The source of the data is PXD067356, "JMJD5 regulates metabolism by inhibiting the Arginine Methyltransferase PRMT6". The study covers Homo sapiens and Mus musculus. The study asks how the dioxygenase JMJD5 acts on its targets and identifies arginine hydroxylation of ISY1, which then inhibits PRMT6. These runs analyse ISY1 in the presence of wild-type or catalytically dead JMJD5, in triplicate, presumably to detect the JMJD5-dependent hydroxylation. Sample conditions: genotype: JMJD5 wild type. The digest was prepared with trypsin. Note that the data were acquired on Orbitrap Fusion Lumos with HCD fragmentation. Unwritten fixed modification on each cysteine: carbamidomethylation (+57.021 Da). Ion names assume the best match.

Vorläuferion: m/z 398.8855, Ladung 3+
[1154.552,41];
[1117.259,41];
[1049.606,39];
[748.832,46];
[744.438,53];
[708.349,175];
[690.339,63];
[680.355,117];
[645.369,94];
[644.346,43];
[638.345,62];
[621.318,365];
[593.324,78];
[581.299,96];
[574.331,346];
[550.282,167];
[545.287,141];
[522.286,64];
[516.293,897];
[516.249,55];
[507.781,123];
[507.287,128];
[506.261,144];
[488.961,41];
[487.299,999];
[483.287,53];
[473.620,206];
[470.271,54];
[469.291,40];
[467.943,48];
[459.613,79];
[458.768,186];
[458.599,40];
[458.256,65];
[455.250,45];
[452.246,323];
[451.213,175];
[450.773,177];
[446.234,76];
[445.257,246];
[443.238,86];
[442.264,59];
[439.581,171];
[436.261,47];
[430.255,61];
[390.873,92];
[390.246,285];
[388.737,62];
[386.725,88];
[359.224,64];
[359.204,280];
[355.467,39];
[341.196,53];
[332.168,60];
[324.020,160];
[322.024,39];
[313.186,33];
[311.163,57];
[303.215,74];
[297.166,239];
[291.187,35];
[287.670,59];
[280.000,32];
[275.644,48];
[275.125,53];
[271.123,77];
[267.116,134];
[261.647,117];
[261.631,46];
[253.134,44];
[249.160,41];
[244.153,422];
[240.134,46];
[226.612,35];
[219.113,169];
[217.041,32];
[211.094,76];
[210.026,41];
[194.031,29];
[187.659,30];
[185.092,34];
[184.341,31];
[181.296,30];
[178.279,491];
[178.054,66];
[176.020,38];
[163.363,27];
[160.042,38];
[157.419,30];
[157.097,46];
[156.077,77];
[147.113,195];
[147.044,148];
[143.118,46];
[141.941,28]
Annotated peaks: y_1 +K 147.113, y_2 +R 303.215, y_3 +S 390.246, y_4 +P 487.299, y_4^2+ 244.153, y_5 +S 574.331, y_5^2+ 287.670, y_6 +A 645.369, y_7 +V 744.438, y_8^2+ +R 450.773, y_9^2+ +M 516.293, b_3 +YMR 451.213, b_4 +V 550.282, b_4^2+ 275.644, b_5 +A 621.318, b_5^2+ 311.163, b_6 +S 708.349, y_4-18 469.291, y_4-17 470.271, y_8-17^2+ 442.264, y_9-18^2+ 507.287, y_9-17^2+ 507.781, b_6-18 690.339, a_2 267.116, a_4 522.286, a_5 593.324, a_6 680.355, internal-SP-28 157.097, internal-SP 185.092, internal-PSR 341.196, internal-MRVA 458.256
Peptide candidates: {"YMRVASPSRK": 0.99}
Formula: C51H87N17O14S; Monoisotopic mass: 1193.6339 Da; Share of listed intensity explained: 51%; Backbone bonds with an ion: 9 of 9; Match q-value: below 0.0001; Protein: Breast cancer type 2 susceptibility protein (BRCA2, P51587); Protein positions: 839-848; Precursor neutral mass: 1193.635 Da